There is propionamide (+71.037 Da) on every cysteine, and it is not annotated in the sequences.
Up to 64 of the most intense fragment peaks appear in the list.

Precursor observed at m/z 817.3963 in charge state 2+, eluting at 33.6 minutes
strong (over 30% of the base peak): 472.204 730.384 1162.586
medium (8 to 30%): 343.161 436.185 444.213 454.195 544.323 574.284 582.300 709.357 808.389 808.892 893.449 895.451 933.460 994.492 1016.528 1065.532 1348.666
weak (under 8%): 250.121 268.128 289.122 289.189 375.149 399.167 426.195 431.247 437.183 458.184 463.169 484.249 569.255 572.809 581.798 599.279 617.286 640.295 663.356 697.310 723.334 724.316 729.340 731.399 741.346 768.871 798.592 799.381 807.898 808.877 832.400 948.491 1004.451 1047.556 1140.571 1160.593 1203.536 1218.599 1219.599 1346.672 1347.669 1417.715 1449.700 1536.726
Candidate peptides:
  PSTGEPATYGELQQR (confidence 99%)
Modifications: none | Formula: C69H108N20O26 | Intensity explained: 61% | Bond coverage: 11 of 14 | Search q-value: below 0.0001 | Protein's organism: Homo sapiens | Measured neutral mass: 1632.778 Da | Cleavage: one end was not made by the enzyme
Peak assignments:
  1162.59 y10+
  472.20 b5+
  730.38 y6+
  893.45 y7+
  544.32 y4+
  343.16 b4+
  444.21 a5+
  994.49 y8+
  808.89 precursor-H2O++ isotope
  1065.53 y9+
  454.20 b5-H2O+
  808.39 precursor-H2O++
  1348.67 y12+
  741.35 b8+
  581.80 y10++
  768.87 y14++
  1449.70 y13+
  808.88 precursor-NH3++
  569.26 b6+
  723.33 b8-H2O+
  640.30 b7+
  268.13 b3-H2O+
  375.15 int. STGE
  1536.73 y14+
  1203.54 b12+

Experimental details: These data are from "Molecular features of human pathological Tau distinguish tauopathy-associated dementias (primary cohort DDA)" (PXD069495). In terms of species, the sample is from Homo sapiens. Sample conditions: material: cerebral cortex; clinical group: Alzheimer disease; extract: sarkosyl-insoluble fraction. The sample was digested using trypsin. The spectra were recorded on timsTOF Pro.